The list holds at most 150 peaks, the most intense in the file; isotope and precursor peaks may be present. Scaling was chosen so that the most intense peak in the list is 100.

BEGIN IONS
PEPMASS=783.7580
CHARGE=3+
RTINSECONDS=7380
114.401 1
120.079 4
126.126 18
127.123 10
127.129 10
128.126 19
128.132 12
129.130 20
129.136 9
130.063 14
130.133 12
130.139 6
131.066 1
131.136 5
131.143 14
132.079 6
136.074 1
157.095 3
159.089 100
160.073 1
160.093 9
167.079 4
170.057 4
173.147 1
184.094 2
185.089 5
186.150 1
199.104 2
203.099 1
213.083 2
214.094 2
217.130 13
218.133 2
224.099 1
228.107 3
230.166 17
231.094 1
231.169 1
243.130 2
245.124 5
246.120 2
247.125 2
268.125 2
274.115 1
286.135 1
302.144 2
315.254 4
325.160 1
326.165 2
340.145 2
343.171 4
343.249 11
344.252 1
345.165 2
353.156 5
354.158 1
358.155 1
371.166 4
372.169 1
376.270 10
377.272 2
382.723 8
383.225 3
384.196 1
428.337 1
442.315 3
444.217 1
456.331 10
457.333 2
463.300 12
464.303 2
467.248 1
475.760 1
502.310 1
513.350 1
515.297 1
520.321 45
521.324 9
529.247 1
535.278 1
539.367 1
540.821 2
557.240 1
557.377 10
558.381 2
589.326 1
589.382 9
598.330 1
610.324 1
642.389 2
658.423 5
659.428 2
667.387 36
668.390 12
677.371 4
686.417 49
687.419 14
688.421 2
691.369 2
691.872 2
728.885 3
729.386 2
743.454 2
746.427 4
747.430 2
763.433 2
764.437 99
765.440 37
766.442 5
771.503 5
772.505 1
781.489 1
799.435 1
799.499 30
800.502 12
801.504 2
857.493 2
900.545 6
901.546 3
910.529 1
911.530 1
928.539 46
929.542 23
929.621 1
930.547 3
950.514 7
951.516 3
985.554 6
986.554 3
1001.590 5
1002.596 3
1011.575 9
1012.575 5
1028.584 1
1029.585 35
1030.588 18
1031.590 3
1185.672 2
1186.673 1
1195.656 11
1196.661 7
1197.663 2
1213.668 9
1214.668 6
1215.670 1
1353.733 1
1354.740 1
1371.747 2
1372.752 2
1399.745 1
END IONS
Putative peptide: [+229.1629]-LLTELETPSWWPFGSK[+229.1629]
Estimated probability: 99%
Mods: a TMT 6/10/11-plex tag on the N-terminus and a TMT 6/10/11-plex tag on K16; Chemical formula: C107[13C]8H171N21[15N]2O29; Theoretical neutral mass: 2348.2822 Da; Matched intensity: 90%; Bonds covered: 14 of 15; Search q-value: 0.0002; Observed mass: 2348.252 Da; Order taken from the database: P8-S9
Annotation: 159.089 -> W immonium, 764.437 -> y5+, 686.417 -> b4+, 928.539 -> b6+, 520.321 -> y3+, 765.440 -> y5+ isotope, 667.387 -> y4+, 1029.585 -> b7+, 799.499 -> b5+, 929.542 -> b6+ isotope, 129.130 -> tag reporter, 128.126 -> tag reporter, 126.126 -> tag reporter, 1030.588 -> b7+ isotope, 230.166 -> whole tag, 687.419 -> b4+ isotope, 131.143 -> tag reporter, 217.130 -> internal PF-CO, 128.132 -> tag reporter, 668.390 -> y4+ isotope, 800.502 -> b5+ isotope, 130.133 -> tag reporter, 463.300 -> y2+, 343.249 -> b1+, 1195.656 -> b9-H2O+, 456.331 -> b2+, 127.129 -> tag reporter, 376.270 -> y1+, 557.377 -> b3+, 127.123 -> tag reporter, 160.093 -> W immonium isotope, 1011.575 -> b7-H2O+, 521.324 -> y3+ isotope, 129.136 -> tag reporter, 1213.668 -> b9+, 382.723 -> y5++, 950.514 -> y6+, 1196.661 -> b9-H2O+ isotope, 130.139 -> tag reporter, 1214.668 -> b9+ isotope, 900.545 -> a6+, 185.089 -> internal PS, 1012.575 -> b7-H2O+ isotope, 353.156 -> internal PSW-H2O, 658.423 -> a4+, 131.136 -> tag reporter, 1001.590 -> a7+, 245.124 -> internal PF, 766.442 -> y5+ 2nd isotope, 771.503 -> a5+, 371.166 -> internal PSW, 167.079 -> internal PS-H2O, 120.079 -> F immonium, 315.254 -> a1+, 746.427 -> y5-H2O+, 951.516 -> y6+ isotope, 901.546 -> a6+ isotope, 1031.590 -> b7+ 2nd isotope, 157.095 -> internal PS-CO, 383.225 -> y5++ isotope, 1002.596 -> a7+ isotope, 930.547 -> b6+ 2nd isotope, 1185.672 -> a9+, 457.333 -> b2+ isotope, 243.130 -> internal EL, 558.381 -> b3+ isotope, 302.144 -> internal PFG, 1197.663 -> b9-H2O+ 2nd isotope, 268.125 -> internal TPS-H2O, 246.120 -> internal SW-CO, 688.421 -> b4+ 2nd isotope, 801.504 -> b5+ 2nd isotope, 218.133 -> internal PF-CO isotope, 659.428 -> a4+ isotope, 1371.747 -> a10+, 1372.752 -> a10+ isotope, 213.083 -> internal TE-H2O, 464.303 -> y2+ isotope, 199.104 -> internal TP, 377.272 -> y1+ isotope, 747.430 -> y5-H2O+ isotope, 502.310 -> y3-H2O+, 772.505 -> a5+ isotope, 231.169 -> whole tag isotope, 557.240 -> internal PSWW, 1186.673 -> a9+ isotope, 1399.745 -> b10+, 354.158 -> internal ELE-H2O, 286.135 -> internal TPS, 231.094 -> internal TE, 1215.670 -> b9+ 2nd isotope, 344.252 -> b1+ isotope, 539.367 -> b3-H2O+, 274.115 -> internal SW, 910.529 -> b6-H2O+, 372.169 -> internal ELE, 428.337 -> a2+, 781.489 -> b5-H2O+, 475.760 -> y6++, 911.530 -> b6-H2O+ isotope, 467.248 -> y6-NH3++, 203.099 -> internal TE-CO

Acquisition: Sample: Mus musculus. Recorded for this sample: run type: fraction series; material: striatum; mixed conditions: vehicle + L-dopa and sitagliptin + L-dopa; fraction: fraction 03. Proteolytic enzyme: trypsin. Acquisition: HCD on Orbitrap Exploris 240.